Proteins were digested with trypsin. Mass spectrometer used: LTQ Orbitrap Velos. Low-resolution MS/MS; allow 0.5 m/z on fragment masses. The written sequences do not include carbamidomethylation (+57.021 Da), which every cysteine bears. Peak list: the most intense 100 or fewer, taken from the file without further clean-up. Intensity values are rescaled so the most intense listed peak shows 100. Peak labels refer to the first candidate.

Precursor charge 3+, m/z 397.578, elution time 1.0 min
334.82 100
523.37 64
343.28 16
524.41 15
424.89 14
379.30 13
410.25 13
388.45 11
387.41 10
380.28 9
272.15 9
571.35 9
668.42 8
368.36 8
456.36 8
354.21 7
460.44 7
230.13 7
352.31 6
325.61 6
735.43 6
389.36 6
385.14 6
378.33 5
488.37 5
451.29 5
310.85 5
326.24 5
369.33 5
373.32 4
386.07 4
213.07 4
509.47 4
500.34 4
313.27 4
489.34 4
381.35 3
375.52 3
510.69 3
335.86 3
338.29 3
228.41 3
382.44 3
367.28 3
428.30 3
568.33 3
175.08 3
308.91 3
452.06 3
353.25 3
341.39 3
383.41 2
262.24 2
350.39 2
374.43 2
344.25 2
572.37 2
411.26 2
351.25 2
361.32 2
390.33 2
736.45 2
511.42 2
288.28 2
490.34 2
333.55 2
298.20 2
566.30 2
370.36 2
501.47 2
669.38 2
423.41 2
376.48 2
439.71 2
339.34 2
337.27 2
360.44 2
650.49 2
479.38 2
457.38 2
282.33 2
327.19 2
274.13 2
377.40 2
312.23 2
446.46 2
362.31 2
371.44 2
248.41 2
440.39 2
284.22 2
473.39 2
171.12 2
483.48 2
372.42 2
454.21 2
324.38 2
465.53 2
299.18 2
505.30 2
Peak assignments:
175.08  y1
272.15  y2
313.27  b3
334.82  y6²⁺
343.28  y3
368.36  b7²⁺
410.25  b4
411.26  b4 M+1
424.89  b8²⁺
456.36  y4
457.38  y4 M+1
523.37  b5
524.41  b5 M+1
571.35  y5
572.37  y5 M+1
668.42  y6
669.38  y6 M+1
735.43  b7
736.45  b7 M+1
Hits: {"KALPLPDLAPR": "99%"}
PTMs: none | Chemical formula: C55H95N15O14 | Matched intensity: 52% | Bond coverage: 8 of 10 | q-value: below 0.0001